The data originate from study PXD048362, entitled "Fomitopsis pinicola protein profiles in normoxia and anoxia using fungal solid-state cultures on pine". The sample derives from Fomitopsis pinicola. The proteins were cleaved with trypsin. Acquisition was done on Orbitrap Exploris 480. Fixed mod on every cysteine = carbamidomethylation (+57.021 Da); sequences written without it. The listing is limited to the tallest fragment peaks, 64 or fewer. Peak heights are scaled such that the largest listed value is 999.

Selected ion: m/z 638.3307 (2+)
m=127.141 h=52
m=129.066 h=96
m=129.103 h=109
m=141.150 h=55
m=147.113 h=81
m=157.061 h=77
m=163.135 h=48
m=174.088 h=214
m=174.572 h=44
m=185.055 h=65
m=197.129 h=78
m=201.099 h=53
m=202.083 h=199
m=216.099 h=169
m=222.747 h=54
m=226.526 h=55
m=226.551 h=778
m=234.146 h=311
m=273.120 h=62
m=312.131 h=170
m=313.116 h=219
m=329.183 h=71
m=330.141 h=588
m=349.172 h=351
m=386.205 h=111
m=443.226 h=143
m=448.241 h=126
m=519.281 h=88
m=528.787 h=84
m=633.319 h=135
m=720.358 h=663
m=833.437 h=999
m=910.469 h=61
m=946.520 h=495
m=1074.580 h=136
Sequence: NSQILSNAVDSK
Chance of being right: 0.99
Mods: none | Error: +0.2 ppm | Bonds covered: 10 of 11 | Precursor neutral mass: 1274.647 Da | Residues whose order the peaks leave open: N1-S2
Interpreted peaks: y8 = 833.437, y7 = 720.358, b3 = 330.141, y9 = 946.520, y3 = 349.172, y2 = 234.146, b3-NH3 = 313.116, a2 = 174.088, b2 = 202.083, b3-H2O = 312.131, internal SQ = 216.099, b4 = 443.226, y10 = 1074.580, y6 = 633.319, y4 = 448.241, internal LSNA = 386.205, y1-H2O = 129.103, y5 = 519.281, y10-H2O++ = 528.787, y1 = 147.113, internal SQI = 329.183, b2-NH3 = 185.055, internal SNA = 273.120, b9-NH3 = 910.469